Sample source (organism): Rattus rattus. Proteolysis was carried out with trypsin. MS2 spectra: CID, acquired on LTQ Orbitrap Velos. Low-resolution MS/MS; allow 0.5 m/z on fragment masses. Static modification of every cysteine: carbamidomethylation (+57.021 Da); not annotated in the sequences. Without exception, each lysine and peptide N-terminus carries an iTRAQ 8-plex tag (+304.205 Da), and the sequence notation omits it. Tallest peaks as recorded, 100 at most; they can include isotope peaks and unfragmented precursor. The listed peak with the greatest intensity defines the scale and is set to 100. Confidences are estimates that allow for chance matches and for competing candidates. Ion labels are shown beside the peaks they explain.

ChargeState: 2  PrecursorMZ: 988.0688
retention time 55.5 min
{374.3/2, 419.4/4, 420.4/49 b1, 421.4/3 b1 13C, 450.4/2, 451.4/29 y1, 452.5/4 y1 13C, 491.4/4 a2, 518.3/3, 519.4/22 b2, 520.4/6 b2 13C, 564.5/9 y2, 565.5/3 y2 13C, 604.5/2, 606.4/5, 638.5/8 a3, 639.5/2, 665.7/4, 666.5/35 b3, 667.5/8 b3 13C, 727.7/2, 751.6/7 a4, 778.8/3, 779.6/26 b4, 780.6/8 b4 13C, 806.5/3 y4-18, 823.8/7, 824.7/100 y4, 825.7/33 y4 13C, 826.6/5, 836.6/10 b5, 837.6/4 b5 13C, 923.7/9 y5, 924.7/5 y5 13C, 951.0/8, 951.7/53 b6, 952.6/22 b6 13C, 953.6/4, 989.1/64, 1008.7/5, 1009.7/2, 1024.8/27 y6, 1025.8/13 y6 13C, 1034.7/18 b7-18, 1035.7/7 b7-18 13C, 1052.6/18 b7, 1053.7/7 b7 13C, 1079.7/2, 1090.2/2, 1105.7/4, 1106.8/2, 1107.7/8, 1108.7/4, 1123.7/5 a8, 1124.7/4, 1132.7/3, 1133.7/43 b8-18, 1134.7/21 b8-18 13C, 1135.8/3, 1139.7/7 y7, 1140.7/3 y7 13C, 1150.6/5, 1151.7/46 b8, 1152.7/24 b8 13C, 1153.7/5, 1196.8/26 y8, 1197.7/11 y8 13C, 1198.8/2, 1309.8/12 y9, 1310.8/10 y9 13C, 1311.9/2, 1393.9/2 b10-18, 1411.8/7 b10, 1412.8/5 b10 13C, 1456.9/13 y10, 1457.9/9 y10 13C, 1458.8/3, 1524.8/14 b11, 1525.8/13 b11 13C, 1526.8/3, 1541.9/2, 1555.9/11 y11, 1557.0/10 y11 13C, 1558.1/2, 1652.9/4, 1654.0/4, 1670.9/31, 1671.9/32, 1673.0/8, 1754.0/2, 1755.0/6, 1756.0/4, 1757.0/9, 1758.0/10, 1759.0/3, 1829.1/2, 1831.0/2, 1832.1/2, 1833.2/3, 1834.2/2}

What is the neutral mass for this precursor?
Subtract 1.00728 from the m/z and multiply the result by 2: 1974.123 Da.

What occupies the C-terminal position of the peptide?
K = lysine.

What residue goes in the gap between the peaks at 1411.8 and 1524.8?
The residue matching the gap of 113.0 is leucine or isoleucine (L/I), residue mass 113.1.

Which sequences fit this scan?
DVFLGDTVPYIK, probability 99%

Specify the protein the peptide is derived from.
PDZ domain-containing protein 8 (Pdzd8, D3ZXY2, Rattus norvegicus), residues 146 to 157.

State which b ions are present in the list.
b1, b2, b3, b4, b5, b6, b7, b8, b10 and b11.